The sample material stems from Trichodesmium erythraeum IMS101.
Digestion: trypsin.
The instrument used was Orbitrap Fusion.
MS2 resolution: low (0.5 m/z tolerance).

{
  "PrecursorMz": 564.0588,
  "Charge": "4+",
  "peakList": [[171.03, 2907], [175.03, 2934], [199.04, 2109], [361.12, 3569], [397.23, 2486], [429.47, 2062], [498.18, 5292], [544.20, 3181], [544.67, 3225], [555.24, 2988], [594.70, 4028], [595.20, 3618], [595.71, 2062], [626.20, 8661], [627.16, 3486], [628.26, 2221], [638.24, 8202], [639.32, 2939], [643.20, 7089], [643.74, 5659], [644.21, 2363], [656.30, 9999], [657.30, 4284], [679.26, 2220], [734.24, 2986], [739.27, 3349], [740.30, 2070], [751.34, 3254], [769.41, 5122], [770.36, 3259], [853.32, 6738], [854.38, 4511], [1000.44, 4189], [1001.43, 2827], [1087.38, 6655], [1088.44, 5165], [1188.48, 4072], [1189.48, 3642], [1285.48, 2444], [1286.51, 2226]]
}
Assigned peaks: {"175.03": "y1 +R", "361.12": "y2 +W", "498.18": "y3 +H", "626.20": "y4 +Q", "739.27": "y5 +I", "853.32": "y6 +N", "1000.44": "y7 +F", "1087.38": "y8 +S", "544.20": "y8++", "1188.48": "y9 +T", "594.70": "y9++", "1285.48": "y10 +P", "643.20": "y10++", "429.47": "y10+++", "679.26": "y11++ +A", "555.24": "b5", "656.30": "b6 +T", "769.41": "b7 +I", "638.24": "b6-H2O", "751.34": "b7-H2O", "734.24": "y12-NH3++ or y12-H2O++", "627.16": "y4 M+1", "657.30": "b6 M+1", "740.30": "y5 M+1", "770.36": "b7 M+1", "854.38": "y6 M+1", "1001.43": "y7 M+1", "1088.44": "y8 M+1", "1189.48": "y9 M+1", "1286.51": "y10 M+1"}
Suggested sequence: KLLEATIQAPTSFNIQHWR (prob. 99%)
Modifications: none
Formula: C103H161N29O28
Monoisotopic mass: 2252.2066 Da
Error: -0.2 ppm
Bonds covered: 14 of 18
Neutral mass: 2252.206 Da